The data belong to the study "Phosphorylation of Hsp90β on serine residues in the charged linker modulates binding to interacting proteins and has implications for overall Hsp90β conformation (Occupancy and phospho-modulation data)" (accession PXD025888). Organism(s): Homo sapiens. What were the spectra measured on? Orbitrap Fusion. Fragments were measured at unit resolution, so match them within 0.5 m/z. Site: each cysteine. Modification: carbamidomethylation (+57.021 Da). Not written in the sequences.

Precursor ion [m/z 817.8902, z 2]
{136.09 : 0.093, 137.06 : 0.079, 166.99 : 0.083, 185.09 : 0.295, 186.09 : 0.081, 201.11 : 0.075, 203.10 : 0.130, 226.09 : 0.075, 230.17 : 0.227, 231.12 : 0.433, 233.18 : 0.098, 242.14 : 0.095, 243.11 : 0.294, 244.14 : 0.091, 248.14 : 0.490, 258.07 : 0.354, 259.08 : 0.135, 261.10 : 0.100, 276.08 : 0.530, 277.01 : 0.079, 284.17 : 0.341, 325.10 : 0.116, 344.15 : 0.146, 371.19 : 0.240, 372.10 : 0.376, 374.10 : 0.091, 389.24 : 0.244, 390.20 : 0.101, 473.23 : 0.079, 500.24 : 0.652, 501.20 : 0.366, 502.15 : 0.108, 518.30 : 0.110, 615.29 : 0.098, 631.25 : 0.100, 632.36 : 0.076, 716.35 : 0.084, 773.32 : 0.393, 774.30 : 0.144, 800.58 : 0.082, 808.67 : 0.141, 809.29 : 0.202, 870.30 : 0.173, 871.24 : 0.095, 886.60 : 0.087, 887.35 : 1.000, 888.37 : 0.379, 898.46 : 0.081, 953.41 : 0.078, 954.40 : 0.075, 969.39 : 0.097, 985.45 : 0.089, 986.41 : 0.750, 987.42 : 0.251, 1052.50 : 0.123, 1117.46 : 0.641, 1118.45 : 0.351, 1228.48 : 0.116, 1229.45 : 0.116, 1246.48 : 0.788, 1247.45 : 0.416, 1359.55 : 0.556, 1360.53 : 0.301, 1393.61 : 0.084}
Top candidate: QFIEMVNGTDSEVR(+10)
Probability correct: 99%
Other possibilities: none close
Elemental formula: C62[13C]6H109N15[15N]4O25S | Calculated mass: 1633.7645 Da | Explained intensity: 72% | Cleavages seen: 11 of 13 | From protein: Ran-binding protein 9 (RANBP9, Q96S59) | Position in protein: 448-461 | Protein's organism: Homo sapiens | Neutral mass: 1633.766 Da
Annotated peaks:
- 166.99: y_1-H2O
- 185.09: y_1
- 248.14: a_2
- 258.07: b_2-H2O
- 276.08: b_2
- 284.17: y_2
- 371.19: b_3-H2O
- 372.10: b_3-NH3
- 389.24: b_3
- 500.24: y_4
- 518.30: b_4
- 615.29: y_5
- 631.25: b_5-H2O
- 716.35: y_6
- 773.32: y_7
- 774.30: y_7 13C
- 808.67: p-H2O++
- 870.30: y_8-NH3
- 871.24: y_8-NH3 13C
- 887.35: y_8
- 888.37: y_8 13C
- 969.39: y_9-NH3
- 986.41: y_9
- 987.42: y_9 13C
- 1117.46: y_10
- 1118.45: y_10 13C
- 1228.48: y_11-H2O
- 1246.48: y_11
- 1247.45: y_11 13C
- 1359.55: y_12
- 1360.53: y_12 13C